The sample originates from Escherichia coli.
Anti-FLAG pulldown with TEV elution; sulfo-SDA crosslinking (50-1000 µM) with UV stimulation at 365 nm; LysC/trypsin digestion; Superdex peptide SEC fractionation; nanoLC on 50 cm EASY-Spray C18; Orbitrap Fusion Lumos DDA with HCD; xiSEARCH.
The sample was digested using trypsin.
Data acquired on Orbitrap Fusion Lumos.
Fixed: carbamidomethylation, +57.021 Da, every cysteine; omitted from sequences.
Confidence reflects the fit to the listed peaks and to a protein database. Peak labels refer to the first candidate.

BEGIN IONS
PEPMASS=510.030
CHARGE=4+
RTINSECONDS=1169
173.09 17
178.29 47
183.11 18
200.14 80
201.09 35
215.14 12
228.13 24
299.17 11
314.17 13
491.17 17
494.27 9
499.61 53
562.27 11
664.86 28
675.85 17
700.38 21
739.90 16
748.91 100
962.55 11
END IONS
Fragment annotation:
y(8): 962.55
y(12)++: 664.86
y(13)++ +A: 700.38
y(14)++ +P: 748.91
y(14)+++: 499.61
b(2) +NL: 228.13
b(3) +A: 299.17
y(14)-H2O++: 739.90
a(2): 200.14
int(AE-CO): 173.09
int(AE): 201.09
int(LAE): 314.17
Peptide: NLAELPASAAHSHQHVVKK
Certainty: 90%
Modified residues: none; Chemical formula: C89H145N29O26; Intensity explained: 76%; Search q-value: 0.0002; Source protein: Zinc chaperone YeiR (yeiR, P33030); Position in protein: 197-215; Organism: Escherichia coli; Measured neutral mass: 2036.091 Da; Order not fixed by the main ion series: N1-L2, E4-L5, S8-H11, S12-K19